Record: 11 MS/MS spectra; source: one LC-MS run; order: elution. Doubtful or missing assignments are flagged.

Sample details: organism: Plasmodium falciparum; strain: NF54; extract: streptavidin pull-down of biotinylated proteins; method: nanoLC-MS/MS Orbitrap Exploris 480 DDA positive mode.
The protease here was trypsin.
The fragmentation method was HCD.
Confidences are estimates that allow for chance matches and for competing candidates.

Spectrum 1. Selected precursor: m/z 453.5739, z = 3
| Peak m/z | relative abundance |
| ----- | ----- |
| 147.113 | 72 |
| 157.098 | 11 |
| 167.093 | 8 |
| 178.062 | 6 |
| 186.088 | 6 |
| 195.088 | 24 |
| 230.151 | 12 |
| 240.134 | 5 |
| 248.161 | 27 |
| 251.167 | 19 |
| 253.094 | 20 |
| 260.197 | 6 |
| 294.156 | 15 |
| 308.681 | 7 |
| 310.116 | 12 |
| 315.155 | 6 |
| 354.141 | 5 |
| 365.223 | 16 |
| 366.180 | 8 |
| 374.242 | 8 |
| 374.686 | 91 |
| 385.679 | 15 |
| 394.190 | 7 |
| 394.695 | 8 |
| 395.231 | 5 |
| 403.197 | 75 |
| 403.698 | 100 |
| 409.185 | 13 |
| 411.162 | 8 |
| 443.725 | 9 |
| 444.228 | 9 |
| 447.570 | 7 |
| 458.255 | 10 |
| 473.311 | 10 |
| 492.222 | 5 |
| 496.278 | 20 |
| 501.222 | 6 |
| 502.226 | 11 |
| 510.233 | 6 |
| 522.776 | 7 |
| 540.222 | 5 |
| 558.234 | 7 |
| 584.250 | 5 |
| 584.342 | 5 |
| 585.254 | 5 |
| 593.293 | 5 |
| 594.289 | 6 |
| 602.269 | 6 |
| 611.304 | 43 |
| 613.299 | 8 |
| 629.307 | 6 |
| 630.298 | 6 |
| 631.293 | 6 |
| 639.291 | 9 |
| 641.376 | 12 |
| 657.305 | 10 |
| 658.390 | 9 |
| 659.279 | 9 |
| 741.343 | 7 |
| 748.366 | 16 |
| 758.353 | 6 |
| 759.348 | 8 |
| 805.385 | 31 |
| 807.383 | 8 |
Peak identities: 147.11: y1 +K | 260.20: y2 +L | 374.24: y3 +N | 473.31: y4 +V | 658.39: y6 +GQ | 365.22: y7²⁺ +A | 630.30: b5 | 758.35: b7 +AG | 584.34: y5-NH3 | 641.38: y6-NH3 | 240.13: b2-NH3 | 502.23: b4-NH3 | 447.57: p-H2O³⁺
Match: QKFDE[Dehydrated]AGQVNLK (45%); else QKFD[Dehydrated]EAGQVNLK (40%)
These differ only in where the modification sits.

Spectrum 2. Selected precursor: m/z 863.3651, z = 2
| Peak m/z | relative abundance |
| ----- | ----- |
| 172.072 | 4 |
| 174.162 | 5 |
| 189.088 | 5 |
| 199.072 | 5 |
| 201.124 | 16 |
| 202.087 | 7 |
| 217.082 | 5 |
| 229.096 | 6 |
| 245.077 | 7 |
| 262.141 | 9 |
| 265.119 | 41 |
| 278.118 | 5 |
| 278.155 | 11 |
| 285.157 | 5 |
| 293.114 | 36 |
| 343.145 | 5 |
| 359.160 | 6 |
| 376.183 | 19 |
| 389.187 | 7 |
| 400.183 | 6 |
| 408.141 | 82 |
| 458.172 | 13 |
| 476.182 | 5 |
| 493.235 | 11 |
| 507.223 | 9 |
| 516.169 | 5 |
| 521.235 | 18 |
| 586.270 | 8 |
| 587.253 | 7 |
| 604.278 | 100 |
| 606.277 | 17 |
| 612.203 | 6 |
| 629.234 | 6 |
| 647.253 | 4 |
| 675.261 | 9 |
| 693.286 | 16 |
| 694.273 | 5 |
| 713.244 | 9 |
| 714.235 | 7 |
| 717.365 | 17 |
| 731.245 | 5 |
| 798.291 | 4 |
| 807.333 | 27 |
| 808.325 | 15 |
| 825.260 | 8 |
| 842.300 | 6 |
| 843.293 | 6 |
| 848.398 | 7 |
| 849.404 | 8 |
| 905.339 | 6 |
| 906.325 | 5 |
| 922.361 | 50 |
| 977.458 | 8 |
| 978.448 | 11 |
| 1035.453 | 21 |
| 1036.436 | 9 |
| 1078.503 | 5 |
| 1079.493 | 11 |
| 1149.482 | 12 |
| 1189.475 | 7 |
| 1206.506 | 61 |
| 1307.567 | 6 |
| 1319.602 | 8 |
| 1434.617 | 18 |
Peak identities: 262.14: y2 +DK | 376.18: y3 +N | 507.22: y4 +M | 604.28: y5 +P | 717.37: y6 +L | 848.40: y7 +M | 977.46: y8 +E | 1078.50: y9 +T | 217.08: b2 +ES | 359.16: y3-NH3 | 586.27: y5-H2O | 587.25: y5-NH3 | 199.07: b2-H2O | 731.25: b7-NH3 | 189.09: a2 | 343.15: internal PMN | 458.17: internal PMND | 476.18: internal NTEM | 849.40: y7 M+1
Match: ESSDNNTEMLPMNDK with an M+1 precursor (90%)
Intensity explained: 28%

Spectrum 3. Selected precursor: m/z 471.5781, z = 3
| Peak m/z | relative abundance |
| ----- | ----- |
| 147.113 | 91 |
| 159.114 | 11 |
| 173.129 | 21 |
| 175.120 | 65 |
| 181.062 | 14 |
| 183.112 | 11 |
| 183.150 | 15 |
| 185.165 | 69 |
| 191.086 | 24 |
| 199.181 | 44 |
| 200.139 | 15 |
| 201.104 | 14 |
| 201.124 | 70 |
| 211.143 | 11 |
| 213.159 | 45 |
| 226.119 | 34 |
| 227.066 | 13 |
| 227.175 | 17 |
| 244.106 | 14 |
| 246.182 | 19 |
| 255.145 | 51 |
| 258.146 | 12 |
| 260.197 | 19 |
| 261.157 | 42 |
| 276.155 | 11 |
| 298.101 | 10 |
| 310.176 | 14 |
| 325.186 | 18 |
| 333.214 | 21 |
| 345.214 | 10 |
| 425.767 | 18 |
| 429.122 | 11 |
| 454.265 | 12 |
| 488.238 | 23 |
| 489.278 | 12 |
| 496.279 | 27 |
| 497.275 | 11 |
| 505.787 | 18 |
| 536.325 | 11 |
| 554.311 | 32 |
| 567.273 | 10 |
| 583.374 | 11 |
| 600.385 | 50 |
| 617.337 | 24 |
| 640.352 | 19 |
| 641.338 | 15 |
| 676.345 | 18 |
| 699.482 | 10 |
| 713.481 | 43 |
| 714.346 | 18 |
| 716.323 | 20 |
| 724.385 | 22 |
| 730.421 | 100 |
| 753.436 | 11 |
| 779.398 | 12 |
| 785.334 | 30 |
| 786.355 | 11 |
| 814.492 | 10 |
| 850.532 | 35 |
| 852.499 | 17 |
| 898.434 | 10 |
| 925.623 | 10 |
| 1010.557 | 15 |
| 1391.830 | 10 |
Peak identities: 175.12: y1 +R | 600.39: y5 | 850.53: y7 +HI | 425.77: y7²⁺ | 1010.56: y8 +C[Carbamidomethyl] | 505.79: y8²⁺ | 554.31: y9²⁺ +P | 641.34: y11²⁺ +SS | 497.28: y8-NH3²⁺ | 191.09: a2
Match: MSSPC[Carbamidomethyl]HIQIIAR (99%)
Intensity explained: 19%

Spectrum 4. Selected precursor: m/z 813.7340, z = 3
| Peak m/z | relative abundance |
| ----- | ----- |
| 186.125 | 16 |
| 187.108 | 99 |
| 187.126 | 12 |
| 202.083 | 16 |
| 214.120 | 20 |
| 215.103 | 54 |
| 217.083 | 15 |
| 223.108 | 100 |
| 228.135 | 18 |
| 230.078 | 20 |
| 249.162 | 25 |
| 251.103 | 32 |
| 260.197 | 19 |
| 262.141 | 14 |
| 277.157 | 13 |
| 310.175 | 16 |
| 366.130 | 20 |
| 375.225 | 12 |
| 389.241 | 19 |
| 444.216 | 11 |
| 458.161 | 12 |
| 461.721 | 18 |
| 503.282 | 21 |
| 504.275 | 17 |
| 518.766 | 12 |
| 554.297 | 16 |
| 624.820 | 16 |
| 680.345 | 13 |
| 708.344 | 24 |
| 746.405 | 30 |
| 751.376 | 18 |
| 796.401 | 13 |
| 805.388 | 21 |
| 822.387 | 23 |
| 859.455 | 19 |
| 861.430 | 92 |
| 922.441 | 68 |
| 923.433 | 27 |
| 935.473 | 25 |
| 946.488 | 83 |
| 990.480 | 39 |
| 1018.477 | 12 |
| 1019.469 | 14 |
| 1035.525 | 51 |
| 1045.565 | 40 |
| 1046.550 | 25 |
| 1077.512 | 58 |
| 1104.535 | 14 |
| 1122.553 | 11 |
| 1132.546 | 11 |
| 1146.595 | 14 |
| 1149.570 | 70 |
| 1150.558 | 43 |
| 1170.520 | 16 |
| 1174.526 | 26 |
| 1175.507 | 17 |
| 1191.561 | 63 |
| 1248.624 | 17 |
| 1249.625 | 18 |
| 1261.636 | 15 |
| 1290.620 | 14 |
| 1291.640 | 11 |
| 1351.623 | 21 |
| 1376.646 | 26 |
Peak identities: 260.20: y2 +IK | 389.24: y3 +E | 746.41: y7 | 861.43: y8 +N[Deamidated] | 990.48: y9 +E | 1077.51: y10 +S | 1191.56: y11 +N | 1290.62: y12 +V | 215.10: b2 +DV | 680.35: b6 | 751.38: b7 +A | 922.44: b9 +GN | 461.72: b9²⁺ | 1035.53: b10 +I | 1149.57: b11 +N | 1248.62: b12 +V | 624.82: b12²⁺ | 1174.53: y11-NH3 | 1104.54: y21-NH3²⁺ | 310.18: b3-H2O | 1132.55: b11-NH3 | 187.11: a2 | 186.13: internal NV-CO | 202.08: internal NS | 214.12: internal NV | 217.08: internal SE | 228.14: internal NI | 1249.63: b12 M+1
Match: DVITNHAGNINVNSEN[Deamidated]GSNVEIK (98%)
Intensity explained: 53%

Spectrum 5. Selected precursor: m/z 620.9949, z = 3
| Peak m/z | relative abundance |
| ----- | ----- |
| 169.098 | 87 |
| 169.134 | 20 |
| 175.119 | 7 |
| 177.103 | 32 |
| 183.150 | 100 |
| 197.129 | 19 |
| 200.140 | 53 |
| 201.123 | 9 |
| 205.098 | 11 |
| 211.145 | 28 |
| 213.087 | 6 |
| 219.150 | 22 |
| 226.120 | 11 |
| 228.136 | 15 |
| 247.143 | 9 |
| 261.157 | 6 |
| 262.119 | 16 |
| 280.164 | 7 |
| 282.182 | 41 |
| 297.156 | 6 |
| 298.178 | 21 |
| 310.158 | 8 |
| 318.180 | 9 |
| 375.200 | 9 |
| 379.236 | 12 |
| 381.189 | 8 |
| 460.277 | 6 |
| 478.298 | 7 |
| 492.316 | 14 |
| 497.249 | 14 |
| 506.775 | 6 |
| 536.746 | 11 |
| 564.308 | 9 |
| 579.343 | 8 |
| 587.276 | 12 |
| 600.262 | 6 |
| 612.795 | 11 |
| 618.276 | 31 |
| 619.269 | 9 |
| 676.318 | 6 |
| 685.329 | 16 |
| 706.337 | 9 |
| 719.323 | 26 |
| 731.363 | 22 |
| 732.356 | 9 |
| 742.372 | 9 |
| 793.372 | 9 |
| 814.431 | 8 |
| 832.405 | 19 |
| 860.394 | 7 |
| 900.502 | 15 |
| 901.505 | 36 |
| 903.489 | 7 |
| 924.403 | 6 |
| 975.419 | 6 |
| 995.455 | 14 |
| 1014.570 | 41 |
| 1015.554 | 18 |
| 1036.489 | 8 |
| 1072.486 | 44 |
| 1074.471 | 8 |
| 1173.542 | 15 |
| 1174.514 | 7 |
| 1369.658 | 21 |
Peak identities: 497.25: y4 | 731.36: y6 +PH | 860.39: y7 +E | 975.42: y8 +D | 1072.49: y9 +P | 536.75: y9²⁺ | 1173.54: y10 +T | 587.28: y10²⁺ | 1369.66: y12 +PV | 685.33: y12²⁺ | 211.15: b2 +PI | 379.24: b4 +PA | 492.32: b5 +L | 228.14: y2-H2O | 676.32: y12-H2O²⁺ | 183.15: a2 | 282.18: internal IPA | 298.18: internal PVT | 600.26: internal PHHNN
Match: PIPALPVTPDEPHHNNI (98%)
Intensity explained: 37%

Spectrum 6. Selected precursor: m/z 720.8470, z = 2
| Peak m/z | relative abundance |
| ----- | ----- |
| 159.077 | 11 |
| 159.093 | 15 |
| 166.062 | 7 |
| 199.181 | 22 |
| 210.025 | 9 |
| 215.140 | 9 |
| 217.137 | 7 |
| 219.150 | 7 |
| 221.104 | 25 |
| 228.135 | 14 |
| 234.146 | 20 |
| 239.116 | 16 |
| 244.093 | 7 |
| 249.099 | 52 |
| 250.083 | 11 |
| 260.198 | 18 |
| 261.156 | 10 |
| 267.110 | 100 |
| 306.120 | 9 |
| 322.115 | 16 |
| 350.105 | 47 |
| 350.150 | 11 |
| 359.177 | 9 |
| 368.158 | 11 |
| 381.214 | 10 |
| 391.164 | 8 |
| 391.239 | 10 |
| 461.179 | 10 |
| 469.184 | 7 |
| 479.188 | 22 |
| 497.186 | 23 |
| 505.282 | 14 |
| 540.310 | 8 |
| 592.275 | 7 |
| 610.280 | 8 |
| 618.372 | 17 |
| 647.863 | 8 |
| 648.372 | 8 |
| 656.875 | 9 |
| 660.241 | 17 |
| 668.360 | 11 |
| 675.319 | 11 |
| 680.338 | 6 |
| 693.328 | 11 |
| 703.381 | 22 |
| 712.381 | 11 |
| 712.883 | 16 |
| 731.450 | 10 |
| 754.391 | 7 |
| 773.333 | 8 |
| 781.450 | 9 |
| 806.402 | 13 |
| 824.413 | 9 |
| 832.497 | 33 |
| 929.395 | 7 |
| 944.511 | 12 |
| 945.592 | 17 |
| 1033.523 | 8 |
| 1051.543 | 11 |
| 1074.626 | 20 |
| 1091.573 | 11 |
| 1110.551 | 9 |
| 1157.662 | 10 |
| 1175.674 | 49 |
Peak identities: 234.15: y2 +SK | 381.21: y3 +F | 668.36: y6 +SSI | 781.45: y7 +I | 944.51: y8 +Y | 1091.57: y9 +F | 350.11: b3 +DN[Ammonia-loss]H | 497.19: b4 +F | 660.24: b5 +Y | 773.33: b6 +I | 929.40: b8-H2O | 322.12: a3 | 469.18: a4
Match: DN[Ammonia-loss]HFYISSIFSK (70%)

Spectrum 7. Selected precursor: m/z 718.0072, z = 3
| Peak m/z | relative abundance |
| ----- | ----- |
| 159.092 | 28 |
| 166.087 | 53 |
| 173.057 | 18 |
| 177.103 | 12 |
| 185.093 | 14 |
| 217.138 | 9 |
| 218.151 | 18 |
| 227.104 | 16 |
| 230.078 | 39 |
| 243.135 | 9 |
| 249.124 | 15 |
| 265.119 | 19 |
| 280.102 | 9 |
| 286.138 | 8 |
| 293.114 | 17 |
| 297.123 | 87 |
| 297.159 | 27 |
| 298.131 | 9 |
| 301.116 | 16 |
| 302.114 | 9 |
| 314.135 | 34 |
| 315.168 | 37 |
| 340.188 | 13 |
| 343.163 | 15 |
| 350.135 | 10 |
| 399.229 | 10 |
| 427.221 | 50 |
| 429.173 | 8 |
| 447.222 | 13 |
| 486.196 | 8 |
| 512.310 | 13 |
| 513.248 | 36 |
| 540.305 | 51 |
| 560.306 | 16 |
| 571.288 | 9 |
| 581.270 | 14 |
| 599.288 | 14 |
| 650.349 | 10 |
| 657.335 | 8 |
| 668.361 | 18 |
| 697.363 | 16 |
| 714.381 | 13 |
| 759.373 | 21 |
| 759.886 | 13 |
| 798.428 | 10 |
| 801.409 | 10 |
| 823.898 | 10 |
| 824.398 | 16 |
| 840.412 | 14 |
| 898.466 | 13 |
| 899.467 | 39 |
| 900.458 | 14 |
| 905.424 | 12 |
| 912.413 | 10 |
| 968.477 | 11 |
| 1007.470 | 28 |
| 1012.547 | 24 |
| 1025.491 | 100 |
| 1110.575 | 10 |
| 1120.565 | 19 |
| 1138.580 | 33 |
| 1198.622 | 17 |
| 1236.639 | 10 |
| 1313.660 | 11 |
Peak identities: 218.15: y2 +AK | 447.22: y4 +NN[Deamidated] | 560.31: y5 +L | 697.36: y6 +H | 899.47: y8 +TT | 1012.55: y9 +L | 1198.62: y10 +W | 1313.66: y11 +D | 657.34: y11²⁺ | 759.37: y13²⁺ +GF | 823.90: y14²⁺ +E | 905.42: y15²⁺ +Y | 173.06: b2 +GD | 230.08: b3 +G | 343.16: b4 +L | 315.17: y3-H2O | 286.14: internal DGL | 301.12: internal NN[Deamidated]A | 350.14: internal YEG | 159.09: immonium W | 824.40: y14²⁺ M+1
Match: GDGLYEGFDWLTTHLNN[Deamidated]AK (50%); else GDGLYEGFDWLTTHLN[Deamidated]NAK (45%)
These differ only in where the modification sits.

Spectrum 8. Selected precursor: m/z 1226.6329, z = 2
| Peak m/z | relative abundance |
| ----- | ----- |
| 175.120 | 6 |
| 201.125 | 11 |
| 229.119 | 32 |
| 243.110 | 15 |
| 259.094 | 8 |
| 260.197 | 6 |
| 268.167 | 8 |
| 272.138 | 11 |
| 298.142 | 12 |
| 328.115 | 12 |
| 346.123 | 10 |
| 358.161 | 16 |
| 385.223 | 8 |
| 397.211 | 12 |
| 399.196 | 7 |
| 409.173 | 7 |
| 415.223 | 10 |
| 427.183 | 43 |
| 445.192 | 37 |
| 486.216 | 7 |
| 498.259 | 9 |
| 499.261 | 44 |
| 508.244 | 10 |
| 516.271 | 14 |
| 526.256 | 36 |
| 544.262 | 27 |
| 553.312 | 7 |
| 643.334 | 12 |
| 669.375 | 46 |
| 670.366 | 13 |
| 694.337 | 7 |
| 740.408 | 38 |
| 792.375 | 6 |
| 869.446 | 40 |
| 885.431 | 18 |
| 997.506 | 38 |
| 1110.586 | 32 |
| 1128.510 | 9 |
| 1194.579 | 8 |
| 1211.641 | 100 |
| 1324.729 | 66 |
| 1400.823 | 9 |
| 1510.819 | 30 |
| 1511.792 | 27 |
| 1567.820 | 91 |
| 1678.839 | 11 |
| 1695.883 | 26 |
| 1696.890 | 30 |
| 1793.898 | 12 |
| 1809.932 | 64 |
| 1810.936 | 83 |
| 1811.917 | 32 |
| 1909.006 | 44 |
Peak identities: 175.12: y1 +R | 272.14: y2 +D[Dehydrated] | 385.22: y3 +L | 499.26: y4 +N | 669.38: y6 +GI | 740.41: y7 +A | 869.45: y8 +E | 997.51: y9 +Q | 1110.59: y10 +L | 1211.64: y11 +T | 1324.73: y12 +I | 1510.82: y13 +W | 1567.82: y14 +G | 1695.88: y15 +Q | 1809.93: y16 +N | 1909.01: y17 +V | 229.12: b2 +VE | 358.16: b3 +E | 445.19: b4 +S | 544.26: b5 +V | 643.33: b6 +V | 885.43: b8 +NQ | 1128.51: b10 +GW | 1678.84: y15-NH3 | 427.18: b4-H2O | 526.26: b5-H2O | 201.13: a2 | 516.27: a5 | 243.11: internal NQ | 259.09: internal EE | 328.12: internal EES-H2O | 346.12: internal EES | 415.22: internal ESVV | 1696.89: y15 M+1 | 1810.94: y16 M+1
Match: VEESVVNQGWITLQEAGINLD[Dehydrated]R (90%)
Intensity explained: 85%

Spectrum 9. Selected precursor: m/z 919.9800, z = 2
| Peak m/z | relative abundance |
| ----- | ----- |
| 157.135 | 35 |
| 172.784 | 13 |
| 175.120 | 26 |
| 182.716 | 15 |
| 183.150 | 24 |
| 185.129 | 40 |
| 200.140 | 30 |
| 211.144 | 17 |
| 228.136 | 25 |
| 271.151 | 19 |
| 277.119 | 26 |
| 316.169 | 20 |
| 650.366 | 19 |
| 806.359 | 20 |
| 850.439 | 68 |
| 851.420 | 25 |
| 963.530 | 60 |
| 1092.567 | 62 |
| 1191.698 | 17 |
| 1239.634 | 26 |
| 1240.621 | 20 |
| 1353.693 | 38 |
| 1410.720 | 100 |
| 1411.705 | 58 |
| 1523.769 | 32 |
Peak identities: 175.12: y1 +R | 650.37: y5 | 850.44: y7 +AE | 963.53: y8 +I | 1092.57: y9 +E | 1239.63: y10 +F | 1353.69: y11 +N | 1410.72: y12 +G | 1523.77: y13 +L | 185.13: b2 +AL | 316.17: b3 +M | 157.14: a2 | 277.12: internal FE
Match: ALMLGNFEIAEYALQR (99%)
Intensity explained: 66%

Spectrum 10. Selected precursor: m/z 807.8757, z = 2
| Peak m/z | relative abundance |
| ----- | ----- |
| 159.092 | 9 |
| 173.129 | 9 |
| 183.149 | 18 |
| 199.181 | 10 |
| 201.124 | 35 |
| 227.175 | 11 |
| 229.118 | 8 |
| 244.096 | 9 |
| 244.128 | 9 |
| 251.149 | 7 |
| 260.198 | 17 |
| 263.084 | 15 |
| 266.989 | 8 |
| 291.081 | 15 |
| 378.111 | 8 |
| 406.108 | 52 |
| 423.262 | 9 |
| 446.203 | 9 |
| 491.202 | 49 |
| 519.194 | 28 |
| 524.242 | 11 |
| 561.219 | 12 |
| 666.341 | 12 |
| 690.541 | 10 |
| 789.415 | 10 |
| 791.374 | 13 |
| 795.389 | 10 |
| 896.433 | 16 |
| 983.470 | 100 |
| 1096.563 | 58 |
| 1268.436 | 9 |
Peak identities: 260.20: y2 +IK | 423.26: y3 +Y | 666.34: y5 +NE | 795.39: y6 +E | 896.43: y7 +T | 983.47: y8 +S | 1096.56: y9 +L | 291.08: b2 +C[Pyro-carbamidomethyl]F | 406.11: b3 +D | 519.19: b4 +I | 263.08: a2 | 378.11: a3 | 173.13: internal LS-CO | 199.18: internal IL-CO | 201.12: internal LS | 227.18: internal IL | 229.12: internal DI
Match: C[Pyro-carbamidomethyl]FDILSTENEYIK (75%)

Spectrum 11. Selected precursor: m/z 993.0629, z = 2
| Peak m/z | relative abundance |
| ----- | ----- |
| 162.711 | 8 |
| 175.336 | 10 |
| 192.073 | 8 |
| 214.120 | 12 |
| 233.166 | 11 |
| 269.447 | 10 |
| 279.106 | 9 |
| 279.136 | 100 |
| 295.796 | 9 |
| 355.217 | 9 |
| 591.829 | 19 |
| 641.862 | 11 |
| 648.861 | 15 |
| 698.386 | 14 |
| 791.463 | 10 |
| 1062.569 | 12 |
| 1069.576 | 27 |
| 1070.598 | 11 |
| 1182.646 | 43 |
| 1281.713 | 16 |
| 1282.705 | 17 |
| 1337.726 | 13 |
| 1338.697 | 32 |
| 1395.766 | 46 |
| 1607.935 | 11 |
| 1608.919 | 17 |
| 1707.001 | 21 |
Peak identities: 279.14: y2 +PY | 791.46: b7 | 1069.58: b9 +YD | 1182.65: b10 +I | 591.83: b10²⁺ | 1281.71: b11 +V | 1395.77: b12 +N | 698.39: b12²⁺ | 1607.94: b14 +IV | 1707.00: b15 +V | 214.12: internal VN
Match: LVTINHIYDIVNIVVPY (90%)
Intensity explained: 61%